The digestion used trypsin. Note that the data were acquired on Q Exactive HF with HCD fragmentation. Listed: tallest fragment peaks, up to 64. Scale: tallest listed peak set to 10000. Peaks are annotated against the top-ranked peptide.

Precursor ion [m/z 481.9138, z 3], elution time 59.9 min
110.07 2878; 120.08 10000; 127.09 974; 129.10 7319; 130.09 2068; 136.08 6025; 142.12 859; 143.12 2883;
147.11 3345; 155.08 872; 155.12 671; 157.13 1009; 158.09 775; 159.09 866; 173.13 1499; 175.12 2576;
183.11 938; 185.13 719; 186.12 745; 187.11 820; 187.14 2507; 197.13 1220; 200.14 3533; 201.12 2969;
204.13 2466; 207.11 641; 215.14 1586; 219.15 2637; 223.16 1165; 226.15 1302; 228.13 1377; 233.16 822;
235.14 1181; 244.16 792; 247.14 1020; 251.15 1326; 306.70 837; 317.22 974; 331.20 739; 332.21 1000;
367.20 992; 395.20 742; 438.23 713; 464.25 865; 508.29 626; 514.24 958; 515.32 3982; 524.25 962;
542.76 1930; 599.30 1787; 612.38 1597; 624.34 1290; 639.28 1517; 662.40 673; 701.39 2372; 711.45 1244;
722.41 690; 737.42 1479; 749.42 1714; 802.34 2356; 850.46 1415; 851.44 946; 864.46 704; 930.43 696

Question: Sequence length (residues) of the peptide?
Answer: The peptide has 12 residues.

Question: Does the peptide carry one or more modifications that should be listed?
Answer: No modifications to list.

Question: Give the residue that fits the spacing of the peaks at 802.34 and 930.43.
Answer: Gap 128.09: lysine (K), residue mass 128.09.

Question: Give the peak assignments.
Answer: 175.12 [y_1] | 395.20 [y_3] | 524.25 [y_4] | 639.28 [y_5] | 802.34 [y_6] | 930.43 [y_7] | 514.24 [y_8++] | 542.76 [y_9++] | 599.30 [y_10++] | 247.14 [b_2] | 158.09 [y_1-NH3] | 219.15 [a_2] | 120.08 [Imm-F] | 136.08 [Imm-Y]

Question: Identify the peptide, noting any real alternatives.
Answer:
1. VFLGPKYDEYGR, 0.99

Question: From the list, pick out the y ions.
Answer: y1, y3, y4, y5, y6, y7, y8, y9 and y10.

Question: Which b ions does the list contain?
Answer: b2.

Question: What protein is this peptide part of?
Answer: Hexamerin 2 (Q95PI7), residues 520 to 531 (shared; other genes: 2).